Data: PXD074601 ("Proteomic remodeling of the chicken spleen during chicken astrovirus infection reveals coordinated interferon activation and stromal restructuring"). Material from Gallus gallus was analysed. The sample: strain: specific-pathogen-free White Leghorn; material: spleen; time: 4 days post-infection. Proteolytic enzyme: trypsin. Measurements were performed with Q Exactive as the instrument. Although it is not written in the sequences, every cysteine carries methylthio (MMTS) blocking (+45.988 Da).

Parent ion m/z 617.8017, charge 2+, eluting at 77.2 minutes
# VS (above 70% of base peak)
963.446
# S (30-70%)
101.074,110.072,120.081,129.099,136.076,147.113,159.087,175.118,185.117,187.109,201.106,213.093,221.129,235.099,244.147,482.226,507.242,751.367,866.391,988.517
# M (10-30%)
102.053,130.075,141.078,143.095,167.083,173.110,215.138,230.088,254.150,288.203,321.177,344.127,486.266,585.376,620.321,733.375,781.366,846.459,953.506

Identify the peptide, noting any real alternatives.
  GTIPDMIADSSK	near certain, 99%

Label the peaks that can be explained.
147.113  y1
254.150  b3-H2O
321.177  y3
344.127  PDM internal
482.226  y9²⁺
507.242  y5
620.321  y6
751.367  y7
866.391  y8
963.446  y9

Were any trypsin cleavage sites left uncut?
No, none.

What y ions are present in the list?
y1, y3, y5, y6, y7, y8 and y9.